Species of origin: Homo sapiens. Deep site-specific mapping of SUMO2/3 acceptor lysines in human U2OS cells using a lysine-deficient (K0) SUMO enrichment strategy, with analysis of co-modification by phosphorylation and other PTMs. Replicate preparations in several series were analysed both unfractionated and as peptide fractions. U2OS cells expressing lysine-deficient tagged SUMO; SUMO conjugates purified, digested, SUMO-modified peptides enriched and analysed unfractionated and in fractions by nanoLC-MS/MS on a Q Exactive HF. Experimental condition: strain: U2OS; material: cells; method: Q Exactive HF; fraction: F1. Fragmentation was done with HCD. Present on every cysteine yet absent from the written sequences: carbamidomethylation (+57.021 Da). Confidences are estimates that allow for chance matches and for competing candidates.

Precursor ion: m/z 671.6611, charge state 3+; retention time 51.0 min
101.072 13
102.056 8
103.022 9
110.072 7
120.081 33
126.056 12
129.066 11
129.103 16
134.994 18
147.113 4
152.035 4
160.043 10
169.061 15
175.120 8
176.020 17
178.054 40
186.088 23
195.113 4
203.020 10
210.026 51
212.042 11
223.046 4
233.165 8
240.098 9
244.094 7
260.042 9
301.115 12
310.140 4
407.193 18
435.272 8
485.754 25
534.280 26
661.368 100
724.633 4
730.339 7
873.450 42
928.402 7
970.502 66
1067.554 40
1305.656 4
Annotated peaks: 101.072 is immonium Q; 102.056 is immonium E; 120.081 is immonium F; 169.061 is b2-NH3; 175.120 is y1; 186.088 is b2; 195.113 is internal PP; 244.094 is internal QD; 301.115 is b3; 310.140 is internal PPD; 407.193 is internal PPPD; 435.272 is y3; 485.754 is y8^2; 534.280 is y9^2; 661.368 is y5; 730.339 is b7; 873.450 is y7; 928.402 is b9-H2O; 970.502 is y8; 1067.554 is y9
First choice: GQDSTLQDTPPPDPEIFR, 0.99
Mods: none; Molecular formula: C87H133N23O32; Theoretical neutral mass: 2011.9487 Da; Intensity explained: 65%; Bond coverage: 9 of 17; Measured neutral mass: 2011.961 Da; Order taken from the database: G1-Q2, S4-Q7, D8-T9, P12-D13, P14-E15, I16-F17